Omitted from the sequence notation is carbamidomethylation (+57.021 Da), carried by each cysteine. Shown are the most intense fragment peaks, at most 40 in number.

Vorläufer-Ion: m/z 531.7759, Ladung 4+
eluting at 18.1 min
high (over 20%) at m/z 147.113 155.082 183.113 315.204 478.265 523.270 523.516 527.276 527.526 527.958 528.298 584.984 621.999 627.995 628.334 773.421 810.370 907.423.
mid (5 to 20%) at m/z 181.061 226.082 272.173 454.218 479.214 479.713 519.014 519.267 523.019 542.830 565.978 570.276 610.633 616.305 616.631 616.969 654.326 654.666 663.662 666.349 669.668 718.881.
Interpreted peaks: 147.113 (y1 +K), 542.830 (y9++), 527.958 (y13+++), 565.978 (y14+++ +N), 584.984 (y15+++ +G), 627.995 (y16+++ +E), 226.082 (b2-NH3), 527.276 (prec-H2O++++), 527.526 (prec-NH3++++), 628.334 (y16+++ isotope)
Call: QNEGNPERDKERPVQSLK - 0.90
Modified residues: none; Calculated mass: 2123.0719 Da; Mass error: +1.2 ppm; Matched intensity: 41%; Bonds covered: 6 of 17; From protein: Periphilin-1 (PPHLN1, Q8NEY8); Residues: 182-199; Species: Homo sapiens; Measured neutral mass: 2123.074 Da; Residues whose order the peaks leave open: Q1-N2, P6-D9, K10-L17

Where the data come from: The analysed material came from Homo sapiens. Recorded for this sample: treatment: SP1 motif DNA; method: label-free; reduction/alkylation: DTT and iodoacetamide. Digestion of the proteins employed trypsin. Peptide fragmentation: HCD.